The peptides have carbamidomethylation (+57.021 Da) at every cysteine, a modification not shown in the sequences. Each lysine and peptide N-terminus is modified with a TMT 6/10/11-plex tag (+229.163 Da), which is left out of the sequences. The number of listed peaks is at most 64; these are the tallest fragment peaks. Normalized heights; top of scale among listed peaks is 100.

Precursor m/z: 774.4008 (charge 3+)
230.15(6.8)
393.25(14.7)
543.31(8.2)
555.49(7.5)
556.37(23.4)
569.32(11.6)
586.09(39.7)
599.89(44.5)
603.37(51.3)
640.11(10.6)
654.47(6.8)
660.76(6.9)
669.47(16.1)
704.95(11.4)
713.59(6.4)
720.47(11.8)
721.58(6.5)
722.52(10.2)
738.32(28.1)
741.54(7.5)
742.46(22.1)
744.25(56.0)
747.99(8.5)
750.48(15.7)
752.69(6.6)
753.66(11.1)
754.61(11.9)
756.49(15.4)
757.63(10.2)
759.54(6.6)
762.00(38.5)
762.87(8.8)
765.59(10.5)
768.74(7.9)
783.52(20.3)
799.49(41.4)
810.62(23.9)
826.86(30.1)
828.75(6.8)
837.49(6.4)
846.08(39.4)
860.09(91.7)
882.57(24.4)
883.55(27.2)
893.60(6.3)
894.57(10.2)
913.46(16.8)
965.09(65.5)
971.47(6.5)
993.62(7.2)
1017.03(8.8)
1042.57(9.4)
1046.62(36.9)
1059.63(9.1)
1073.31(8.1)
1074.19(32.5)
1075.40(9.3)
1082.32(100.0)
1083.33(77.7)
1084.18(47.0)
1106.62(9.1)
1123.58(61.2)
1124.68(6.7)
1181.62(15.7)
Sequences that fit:
1. YYINVCRPLNPVPGCNR (0.99)
Modifications: only the fixed ones
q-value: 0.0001
From protein: Cation-independent mannose-6-phosphate receptor (IGF2R, P11717)
Residues: 809-825
Measured neutral mass: 2320.181 Da
Order not fixed by the main ion series: P8-L9, P13-C15
Fragment matches:
* 603.37 = y5
* 799.49 = y7
* 913.46 = y8
* 1123.58 = y10
* 720.47 = y12(2+)
* 826.86 = y14(2+)
* 883.55 = y15(2+)
* 965.09 = y16(2+)
* 393.25 = b1
* 556.37 = b2
* 669.47 = b3
* 783.52 = b4
* 882.57 = b5
* 1042.57 = b6
* 599.89 = b7(2+)
* 704.95 = b9(2+)
* 762.00 = b10(2+)
* 810.62 = b11(2+)
* 860.09 = b12(2+)
* 1017.03 = b15(2+)
* 1074.19 = b16(2+)
* 1106.62 = y10-17
* 1181.62 = b7-17
* 768.74 = precursor-18(3+)
* 1124.68 = y10 M+1

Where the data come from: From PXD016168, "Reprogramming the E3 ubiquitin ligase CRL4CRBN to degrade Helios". Species: Homo sapiens. Sample conditions: run type: fraction series; strain: Jurkat; material: cells; health: T-cell acute lymphoblastic leukemia cell line; time: 4 hours; tmt channels: vehicle (DMSO) x3, ALV1 1 µM, ALV2 1 µM; fraction: 8. Protease: trypsin. Recorded with CID fragmentation (instrument: Orbitrap Fusion Lumos). Fragment masses are of low resolution, good to about 0.5 m/z.